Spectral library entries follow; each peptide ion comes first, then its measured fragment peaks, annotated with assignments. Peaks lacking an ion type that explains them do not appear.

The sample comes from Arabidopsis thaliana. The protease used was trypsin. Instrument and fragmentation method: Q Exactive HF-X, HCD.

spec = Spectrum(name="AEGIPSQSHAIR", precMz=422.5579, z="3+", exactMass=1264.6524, data=[(110.072, 100, "Imm-H"), (175.119, 44, "y1"), (173.092, 34, "a2"), (448.240, 28, "y8++"), (201.087, 28, "b2"), (391.202, 27, "y7-NH3++"), (583.326, 27, "y5"), (798.422, 25, "y7"), (258.109, 21, "b3"), (102.055, 21, "Imm-E"), (895.477, 17, "y8"), (101.071, 16, "Imm-Q"), (399.715, 13, "y7++"), (711.398, 12, "y6"), (496.298, 9, "y4"), (158.092, 7, "y1-NH3"), (359.239, 6, "y3")])
Reliability: 0.99

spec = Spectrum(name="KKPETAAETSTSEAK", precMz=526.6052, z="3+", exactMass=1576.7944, data=[(129.102, 100, "b2++"), (723.350, 73, "y7"), (622.304, 64, "y6"), (218.150, 49, "y2"), (535.272, 43, "y5"), (102.055, 41, "Imm-E"), (434.224, 34, "y4"), (147.112, 28, "y1"), (852.397, 26, "y8"), (834.386, 24, "y8-H2O"), (399.188, 20, "PETA internal"), (726.415, 19, "b7"), (328.153, 18, "PET internal"), (655.383, 18, "b6"), (257.198, 17, "b2"), (923.426, 16, "y9"), (130.086, 15, "y1-NH3")])
Reliability: 0.99

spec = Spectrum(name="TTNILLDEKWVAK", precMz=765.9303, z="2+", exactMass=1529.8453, data=[(129.102, 100, "y1-H2O"), (200.139, 74, "y2-H2O"), (317.145, 71, "b3"), (159.091, 64, "Imm-W"), (299.135, 50, "b3-H2O"), (147.113, 42, "y1"), (988.546, 42, "y8"), (130.086, 40, "y1-NH3"), (218.150, 39, "y2"), (1101.636, 39, "y9"), (430.230, 38, "b4"), (203.102, 37, "b2"), (402.235, 37, "a4"), (503.297, 36, "y4"), (875.465, 34, "y7"), (358.160, 29, "LDE internal"), (185.092, 29, "b2-H2O"), (341.219, 28, "NIL internal"), (201.123, 25, "y2-NH3"), (485.284, 19, "y4-H2O"), (412.217, 17, "b4-H2O"), (760.439, 17, "y6"), (102.055, 16, "Imm-E")])
Reliability: 0.99

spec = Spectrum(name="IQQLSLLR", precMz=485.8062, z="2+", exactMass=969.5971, data=[(175.119, 100, "y1"), (729.461, 35, "y6"), (311.171, 24, "QLS-H2O internal"), (242.150, 15, "b2"), (601.402, 14, "y5"), (488.318, 14, "y4"), (112.087, 12, "Imm-R-NH3"), (420.258, 11, "y7-H2O++"), (158.092, 11, "y1-NH3"), (101.071, 10, "Imm-Q"), (225.123, 8, "b2-NH3"), (840.497, 7, "y7-NH3"), (329.179, 6, "QLS internal"), (712.438, 6, "y6-NH3"), (857.522, 5, "y7"), (157.109, 5, "y1-H2O"), (711.452, 4, "y6-H2O"), (288.204, 4, "y2")])
Reliability: 0.99

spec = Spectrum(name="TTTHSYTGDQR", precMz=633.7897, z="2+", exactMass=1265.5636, data=[(303.177, 100, "y2"), (826.369, 53, "y7"), (110.072, 46, "Imm-H"), (739.337, 20, "y6"), (239.114, 16, "TH internal"), (482.218, 15, "y8++"), (963.427, 12, "y8"), (185.092, 11, "b2-H2O"), (576.274, 11, "y5"), (175.121, 10, "y1"), (473.211, 10, "y8-H2O++"), (286.148, 9, "y2-NH3"), (225.098, 8, "HS internal"), (413.215, 7, "a4"), (532.740, 6, "y9++"), (203.102, 6, "b2"), (1064.474, 6, "y9"), (528.240, 6, "b5"), (523.736, 6, "y9-H2O++"), (211.119, 6, "TH-CO internal"), (441.210, 5, "b4"), (475.226, 5, "y4"), (175.106, 5, "a2"), (285.166, 4, "y2-H2O"), (326.145, 4, "THS internal"), (808.358, 4, "y7-H2O"), (624.782, 4, "p-H2O++"), (423.200, 4, "b4-H2O"), (510.229, 3, "b5-H2O"), (946.398, 3, "b9-H2O"), (112.087, 3, "Imm-R-NH3"), (221.104, 3, "TH-H2O internal"), (158.093, 3, "y1-NH3"), (308.133, 2, "THS-H2O internal"), (673.295, 2, "b6-H2O"), (583.267, 2, "y10++"), (574.257, 2, "y10-H2O++"), (159.076, 2, "TG internal")])
Reliability: 0.99